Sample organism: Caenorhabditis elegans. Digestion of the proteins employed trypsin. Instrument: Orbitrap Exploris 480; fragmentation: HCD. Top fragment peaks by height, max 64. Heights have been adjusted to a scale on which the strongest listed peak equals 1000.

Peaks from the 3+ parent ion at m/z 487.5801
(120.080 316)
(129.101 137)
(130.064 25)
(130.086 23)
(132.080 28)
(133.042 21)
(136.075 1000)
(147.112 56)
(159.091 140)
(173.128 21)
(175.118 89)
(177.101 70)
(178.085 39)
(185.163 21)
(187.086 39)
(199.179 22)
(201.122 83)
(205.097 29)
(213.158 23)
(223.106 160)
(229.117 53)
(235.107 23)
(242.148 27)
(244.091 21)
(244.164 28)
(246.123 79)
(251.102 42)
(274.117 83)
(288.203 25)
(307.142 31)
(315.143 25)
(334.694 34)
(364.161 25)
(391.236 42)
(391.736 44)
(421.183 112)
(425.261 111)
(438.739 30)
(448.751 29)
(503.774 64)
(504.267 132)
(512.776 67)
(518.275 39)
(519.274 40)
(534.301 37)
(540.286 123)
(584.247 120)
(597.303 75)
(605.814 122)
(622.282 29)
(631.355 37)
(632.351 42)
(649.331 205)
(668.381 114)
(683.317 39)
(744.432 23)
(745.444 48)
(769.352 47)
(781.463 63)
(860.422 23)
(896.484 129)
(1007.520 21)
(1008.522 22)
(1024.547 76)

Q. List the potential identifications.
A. YSWQDIKDHIR (prob. 99%)

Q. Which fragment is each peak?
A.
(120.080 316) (?)
(129.101 137) (?)
(130.064 25) (?)
(130.086 23) (?)
(132.080 28) (?)
(133.042 21) (?)
(136.075 1000) (immonium Y)
(147.112 56) (?)
(159.091 140) (immonium W)
(173.128 21) (?)
(175.118 89) (y1+)
(177.101 70) (?)
(178.085 39) (?)
(185.163 21) (?)
(187.086 39) (?)
(199.179 22) (?)
(201.122 83) (internal DI-CO)
(205.097 29) (?)
(213.158 23) (?)
(223.106 160) (a2+)
(229.117 53) (internal DI)
(235.107 23) (?)
(242.148 27) (?)
(244.091 21) (internal QD)
(244.164 28) (?)
(246.123 79) (internal SW-CO)
(251.102 42) (b2+)
(274.117 83) (internal SW)
(288.203 25) (y2+)
(307.142 31) (?)
(315.143 25) (internal WQ)
(334.694 34) (y5++)
(364.161 25) (?)
(391.236 42) (y6++)
(391.736 44) (?)
(421.183 112) (?)
(425.261 111) (y3+)
(438.739 30) (?)
(448.751 29) (y7++)
(503.774 64) (y8-H2O++)
(504.267 132) (y8-NH3++)
(512.776 67) (y8++)
(518.275 39) (?)
(519.274 40) (?)
(534.301 37) (?)
(540.286 123) (y4+)
(584.247 120) (?)
(597.303 75) (y9-NH3++)
(605.814 122) (y9++)
(622.282 29) (?)
(631.355 37) (?)
(632.351 42) (?)
(649.331 205) (y10++)
(668.381 114) (y5+)
(683.317 39) (?)
(744.432 23) (?)
(745.444 48) (?)
(769.352 47) (?)
(781.463 63) (y6+)
(860.422 23) (?)
(896.484 129) (y7+)
(1007.520 21) (y8-NH3+)
(1008.522 22) (y8-NH3+ M+1)
(1024.547 76) (y8+)

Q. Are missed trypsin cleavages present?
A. n = 1; after K7.